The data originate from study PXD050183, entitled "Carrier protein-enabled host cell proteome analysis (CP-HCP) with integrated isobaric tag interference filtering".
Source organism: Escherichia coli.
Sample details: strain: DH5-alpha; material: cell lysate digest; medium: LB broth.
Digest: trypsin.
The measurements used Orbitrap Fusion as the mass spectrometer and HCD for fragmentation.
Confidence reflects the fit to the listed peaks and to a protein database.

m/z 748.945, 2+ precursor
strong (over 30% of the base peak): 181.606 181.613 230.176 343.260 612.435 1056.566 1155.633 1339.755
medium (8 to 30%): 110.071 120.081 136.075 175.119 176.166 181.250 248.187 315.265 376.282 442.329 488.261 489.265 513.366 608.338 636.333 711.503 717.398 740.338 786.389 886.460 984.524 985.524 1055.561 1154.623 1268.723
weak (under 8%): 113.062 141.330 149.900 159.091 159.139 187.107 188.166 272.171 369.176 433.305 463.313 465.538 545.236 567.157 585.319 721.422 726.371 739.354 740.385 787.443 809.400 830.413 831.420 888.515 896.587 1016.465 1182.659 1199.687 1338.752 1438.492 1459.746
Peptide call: [TMT6plex]-LVAVVPSPSWGR
How sure: firm
Mods: a TMT 6/10/11-plex tag on the N-terminus | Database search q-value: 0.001 | Protein's organism: Escherichia coli | Order taken from the database: P6-G11
Identified fragments:
- imm W, 159.091
- y1, 175.119
- a1, 315.265
- b1, 343.260
- internal-PSPS, 369.176
- b2, 442.329
- b3, 513.366
- b4, 612.435
- b5, 711.503
- y7, 786.389
- y9, 984.524
- y9 M+1, 985.524
- y10, 1055.561
- y11, 1154.623